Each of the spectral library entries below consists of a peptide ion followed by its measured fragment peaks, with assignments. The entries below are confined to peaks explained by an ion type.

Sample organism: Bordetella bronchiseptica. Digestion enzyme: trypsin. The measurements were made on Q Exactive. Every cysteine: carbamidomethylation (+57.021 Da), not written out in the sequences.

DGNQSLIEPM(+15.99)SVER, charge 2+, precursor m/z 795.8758
101.0715  227 [imm(Q)], 145.0607  105 [a2], 172.0718  125 [int GN], 173.0565  272 [b2], 173.1284  75 [int SL-CO], 175.1193  499 [y1]
198.0880  68 [int QS-H2O], 201.1236  99 [int SL], 216.0974  113 [int QS], 243.1095  127 [int NQ], 259.1050  76 [a3], 269.0882  181 [b3-H2O]
287.0990  455 [b3], 304.1619  154 [y2], 398.1305  125 [b4-NH3], 415.1576  201 [b4], 484.1792  135 [b5-H2O], 485.1633  149 [b5-NH3]
490.2624  124 [y4], 502.1900  166 [b5], 597.2614  145 [b6-H2O], 598.2513  115 [b6-NH3], 615.2697  131 [b6], 670.3528  798 [y6-CH4SO]
728.3589  66 [b7], 734.3505  999 [y6], 799.3931  528 [y7-CH4SO], 863.3937  699 [y7], 912.4781  605 [y8-CH4SO], 976.4797  686 [y8]
1025.5680  304 [y9-CH4SO], 1089.5719  243 [y9], 1112.5950  473 [y10-CH4SO], 1176.5977  350 [y10]
Est. probability: 99%